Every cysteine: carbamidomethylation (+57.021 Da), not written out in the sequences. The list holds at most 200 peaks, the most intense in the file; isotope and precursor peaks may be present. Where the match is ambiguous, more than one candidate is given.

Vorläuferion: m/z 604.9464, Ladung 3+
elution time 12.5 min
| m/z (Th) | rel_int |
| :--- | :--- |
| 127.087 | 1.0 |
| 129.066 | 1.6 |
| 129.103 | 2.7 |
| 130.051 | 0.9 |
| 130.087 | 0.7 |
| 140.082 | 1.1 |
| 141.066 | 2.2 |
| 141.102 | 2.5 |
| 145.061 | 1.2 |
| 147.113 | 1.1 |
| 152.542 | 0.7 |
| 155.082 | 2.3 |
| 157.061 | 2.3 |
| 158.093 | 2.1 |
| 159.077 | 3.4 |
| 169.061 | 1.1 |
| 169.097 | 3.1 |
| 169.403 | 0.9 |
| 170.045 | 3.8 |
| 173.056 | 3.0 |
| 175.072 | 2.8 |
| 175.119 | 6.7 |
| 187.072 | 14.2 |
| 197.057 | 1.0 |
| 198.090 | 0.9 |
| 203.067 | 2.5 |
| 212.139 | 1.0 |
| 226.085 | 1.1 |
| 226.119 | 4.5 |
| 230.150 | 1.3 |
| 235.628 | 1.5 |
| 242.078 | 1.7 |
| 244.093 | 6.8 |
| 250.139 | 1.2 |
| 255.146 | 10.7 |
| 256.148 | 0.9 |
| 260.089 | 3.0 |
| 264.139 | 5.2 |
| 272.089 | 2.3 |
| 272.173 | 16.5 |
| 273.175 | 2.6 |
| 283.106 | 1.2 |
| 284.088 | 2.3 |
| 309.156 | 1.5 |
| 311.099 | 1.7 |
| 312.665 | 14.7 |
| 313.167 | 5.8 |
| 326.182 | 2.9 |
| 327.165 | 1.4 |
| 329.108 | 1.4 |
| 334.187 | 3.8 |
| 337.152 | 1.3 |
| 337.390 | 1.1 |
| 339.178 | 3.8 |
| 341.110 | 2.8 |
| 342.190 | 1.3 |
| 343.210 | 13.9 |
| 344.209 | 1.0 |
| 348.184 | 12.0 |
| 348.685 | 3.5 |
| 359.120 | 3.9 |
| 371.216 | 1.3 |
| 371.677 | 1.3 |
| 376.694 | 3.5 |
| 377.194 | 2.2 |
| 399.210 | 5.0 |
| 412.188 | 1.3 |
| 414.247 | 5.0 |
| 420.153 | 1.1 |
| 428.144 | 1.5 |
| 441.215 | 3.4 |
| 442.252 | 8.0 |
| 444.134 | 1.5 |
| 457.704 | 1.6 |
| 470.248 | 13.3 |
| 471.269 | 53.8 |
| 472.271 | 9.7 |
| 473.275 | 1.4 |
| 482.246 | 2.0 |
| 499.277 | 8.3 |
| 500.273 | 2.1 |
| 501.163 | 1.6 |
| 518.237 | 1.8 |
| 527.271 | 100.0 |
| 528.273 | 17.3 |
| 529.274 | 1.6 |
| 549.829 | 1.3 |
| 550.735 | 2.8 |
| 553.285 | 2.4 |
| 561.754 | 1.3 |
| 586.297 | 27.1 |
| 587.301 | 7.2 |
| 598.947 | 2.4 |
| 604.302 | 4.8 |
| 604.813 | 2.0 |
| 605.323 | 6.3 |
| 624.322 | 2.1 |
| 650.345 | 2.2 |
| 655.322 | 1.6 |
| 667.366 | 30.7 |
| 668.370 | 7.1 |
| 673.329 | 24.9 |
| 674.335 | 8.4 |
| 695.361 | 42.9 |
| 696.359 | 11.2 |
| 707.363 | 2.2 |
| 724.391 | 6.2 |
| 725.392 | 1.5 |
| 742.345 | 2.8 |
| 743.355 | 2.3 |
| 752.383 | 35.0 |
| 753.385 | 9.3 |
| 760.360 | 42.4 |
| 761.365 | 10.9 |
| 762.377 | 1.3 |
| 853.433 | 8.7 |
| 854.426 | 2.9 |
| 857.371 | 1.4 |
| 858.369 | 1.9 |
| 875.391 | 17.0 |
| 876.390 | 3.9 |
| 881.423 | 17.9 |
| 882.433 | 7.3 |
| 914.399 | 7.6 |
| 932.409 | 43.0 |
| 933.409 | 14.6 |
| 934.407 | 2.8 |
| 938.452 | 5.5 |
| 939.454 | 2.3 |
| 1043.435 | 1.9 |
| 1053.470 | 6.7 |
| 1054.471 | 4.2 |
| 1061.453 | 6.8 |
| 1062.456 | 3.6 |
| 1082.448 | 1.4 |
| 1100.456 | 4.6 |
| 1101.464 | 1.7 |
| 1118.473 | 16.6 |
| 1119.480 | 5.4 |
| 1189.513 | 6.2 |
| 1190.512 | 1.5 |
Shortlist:
1. RGAGGAGPAGEGDSSN[Deamidated]GAAPR [confident]
Formula: C70H113N27O30
Calculated mass: 1811.8147 Da
Intensity explained: 91%
Bond coverage: 17 of 20
Precursor neutral mass: 1811.817 Da
Order not fixed by the main ion series: R1-G4
Annotated peaks: 127.087 int GP-CO, 129.066 int GA, 141.102 int PA-CO, 145.061 int GD-CO, 155.082 int GP, 157.061 int SS-H2O, 158.093 y(1)-NH3+, 159.077 int GE-CO, 169.061 int GE-H2O, 169.097 int PA, 173.056 int GD, 175.072 int SS, 175.119 y(1)+, 187.072 int GE, 203.067 int DS, 226.085 int GEG-H2O, 226.119 int AGP, 235.628 b(6)++, 242.078 int GDS-H2O, 244.093 int GEG, 255.146 y(2)-NH3+, 256.148 y(2)-NH3+ M+1, 260.089 int GDS, 264.139 b(7)++, 272.173 y(2)+, 273.175 y(2)+ M+1, 312.665 b(8)++, 313.167 b(8)++ M+1, 326.182 y(3)-NH3+, 339.178 b(9)-H2O++, 342.190 b(4)+, 343.210 y(3)+, 348.184 b(9)++, 348.685 b(9)++ M+1, 359.120 int GEGD, 371.216 a(5)+, 371.677 y(8)-H2O++, 376.694 b(10)++, 377.194 b(10)++ M+1, 399.210 b(5)+, 414.247 y(4)+, 441.215 b(11)++, 442.252 a(6)+, 457.704 y(10)-H2O++, 470.248 b(6)+, 471.269 y(5)+, 472.271 y(5)+ M+1, 473.275 y(5)+ M+2, 499.277 a(7)+, 518.237 b(13)-H2O++, 527.271 b(7)+, 528.273 b(7)+ M+1, 529.274 b(7)+ M+2, 550.735 y(12)-H2O++, 561.754 b(14)-H2O++, 586.297 y(6)+, 587.301 y(6)+ M+1, 598.947 p-H2O+++, 624.322 b(8)+, 655.322 y(7)-H2O+, 667.366 a(9)+, 668.370 a(9)+ M+1, 673.329 y(7)+, 674.335 y(7)+ M+1, 695.361 b(9)+, 696.359 b(9)+ M+1, 724.391 a(10)+, 725.392 a(10)+ M+1, 742.345 y(8)-H2O+, 752.383 b(10)+, 753.385 b(10)+ M+1, 760.360 y(8)+, 761.365 y(8)+ M+1, 853.433 a(11)+, 857.371 y(9)-H2O+, 858.369 y(9)-NH3+, 875.391 y(9)+, 876.390 y(9)+ M+1, 881.423 b(11)+, 882.433 b(11)+ M+1, 914.399 y(10)-H2O+, 932.409 y(10)+, 933.409 y(10)+ M+1, 934.407 y(10)+ M+2, 938.452 b(12)+, 939.454 b(12)+ M+1, 1043.435 y(11)-H2O+, 1053.470 b(13)+, 1054.471 b(13)+ M+1, 1061.453 y(11)+, 1062.456 y(11)+ M+1, 1100.456 y(12)-H2O+, 1101.464 y(12)-H2O+ M+1, 1118.473 y(12)+, 1119.480 y(12)+ M+1, 1189.513 y(13)+, 1190.512 y(13)+ M+1

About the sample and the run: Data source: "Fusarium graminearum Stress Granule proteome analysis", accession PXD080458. The specimen is from Fusarium graminearum. Cleavage enzyme: trypsin. Source instrument: Q Exactive.